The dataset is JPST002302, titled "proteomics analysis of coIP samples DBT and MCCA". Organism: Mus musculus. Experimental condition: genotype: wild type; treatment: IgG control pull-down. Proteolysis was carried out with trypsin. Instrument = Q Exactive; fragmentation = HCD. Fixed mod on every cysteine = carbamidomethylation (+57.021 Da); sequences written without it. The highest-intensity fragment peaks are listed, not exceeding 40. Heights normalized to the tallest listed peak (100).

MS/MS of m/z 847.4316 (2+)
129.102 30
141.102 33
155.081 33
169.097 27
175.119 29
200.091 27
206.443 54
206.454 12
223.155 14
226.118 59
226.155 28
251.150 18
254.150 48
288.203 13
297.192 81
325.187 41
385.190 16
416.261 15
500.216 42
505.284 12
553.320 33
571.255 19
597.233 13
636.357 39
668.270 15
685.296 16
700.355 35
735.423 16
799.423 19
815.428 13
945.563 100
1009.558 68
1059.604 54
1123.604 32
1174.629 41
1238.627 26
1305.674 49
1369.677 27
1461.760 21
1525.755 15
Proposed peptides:
#1 APGVMDNPLVM[+15.9949]HQLR [99%]
Error: +2.8 ppm | Matched intensity: 85% | Bond coverage: 12 of 14 | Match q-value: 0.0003 | Protein match: Myosin-6 (Myh6, Q02566) | Measured neutral mass: 1692.849 Da
Explained peaks: y8-CH4SO at 945.563, a4 at 297.192, y8 at 1009.558, b3 at 226.118, y9-CH4SO at 1059.604, y11-CH4SO at 1305.674, int PGV at 254.150, int PGVMD at 500.216, b4 at 325.187, y10-CH4SO at 1174.629, y5-CH4SO at 636.357, y5 at 700.355, int PG at 155.081, a2 at 141.102, y4 at 553.320, y9 at 1123.604, y1 at 175.119, b2 at 169.097, y11 at 1369.677, y10 at 1238.627, y13-CH4SO at 1461.760, b6 at 571.255, y6 at 799.423, int PGVM at 385.190, y6-CH4SO at 735.423, b7 at 685.296, y3 at 416.261, b7-NH3 at 668.270, y13 at 1525.755, y2 at 288.203, precursor-CH4SO++ at 815.428, y8++ at 505.284